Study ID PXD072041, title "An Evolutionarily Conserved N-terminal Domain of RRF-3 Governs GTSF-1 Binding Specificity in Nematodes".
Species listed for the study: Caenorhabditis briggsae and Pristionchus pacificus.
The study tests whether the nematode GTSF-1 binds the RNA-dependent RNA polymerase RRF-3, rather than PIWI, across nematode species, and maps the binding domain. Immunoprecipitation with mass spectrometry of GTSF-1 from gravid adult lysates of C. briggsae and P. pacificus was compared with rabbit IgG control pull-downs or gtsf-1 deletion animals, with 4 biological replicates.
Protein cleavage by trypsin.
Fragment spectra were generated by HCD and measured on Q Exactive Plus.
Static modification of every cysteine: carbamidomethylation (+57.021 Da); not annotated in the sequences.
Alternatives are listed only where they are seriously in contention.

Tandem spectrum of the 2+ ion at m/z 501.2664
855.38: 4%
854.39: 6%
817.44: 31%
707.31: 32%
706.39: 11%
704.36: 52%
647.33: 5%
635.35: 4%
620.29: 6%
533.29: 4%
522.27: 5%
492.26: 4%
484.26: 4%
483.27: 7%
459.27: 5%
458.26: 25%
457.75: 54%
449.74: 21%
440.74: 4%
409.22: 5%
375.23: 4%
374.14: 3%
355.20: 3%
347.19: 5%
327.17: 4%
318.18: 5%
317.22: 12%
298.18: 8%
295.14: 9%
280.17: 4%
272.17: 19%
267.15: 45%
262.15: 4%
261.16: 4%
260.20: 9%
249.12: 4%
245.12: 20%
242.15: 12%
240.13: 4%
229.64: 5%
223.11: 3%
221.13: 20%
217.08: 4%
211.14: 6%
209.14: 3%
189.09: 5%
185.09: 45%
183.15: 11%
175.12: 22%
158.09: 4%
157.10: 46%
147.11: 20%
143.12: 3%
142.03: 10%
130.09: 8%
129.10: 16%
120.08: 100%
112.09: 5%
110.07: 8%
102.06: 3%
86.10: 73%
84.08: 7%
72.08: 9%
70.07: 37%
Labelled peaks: y1 +K (147.11), y2 +I (260.20), y3 +G (317.22), y5 +TN(+0.98) (533.29), y5^2+ (267.15), y6 +N (647.33), y7 +G (704.36), y8 +L (817.44), y8^2+ (409.22), y9^2+ +P (457.75), b2 +SP (185.09), b3 +L (298.18), b4 +G (355.20), y1-H2O (129.10), y1-NH3 (130.09), b3-H2O (280.17), a2 (157.10), parent-H2O^2+ (492.26), internal-PL-CO (183.15), internal-TN(+0.98)-CO (189.09), internal-PL (211.14), internal-TN(+0.98) (217.08), P immonium (70.07), K-NH3 immonium (84.08), L/I immonium (86.10)
Peptide matches:
  SPLGNTN(+0.98)GIK (good, 95%)
Formula: C42H72N12O16 | Monoisotopic mass: 1000.5189 Da | Error: -0.7 ppm | Intensity explained: 55% | Bonds covered: 8 of 9 | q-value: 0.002 | Protein: Ucr-1 (WBGene00111182, A0A2A6CQV5) | Order taken from the database: T6-N7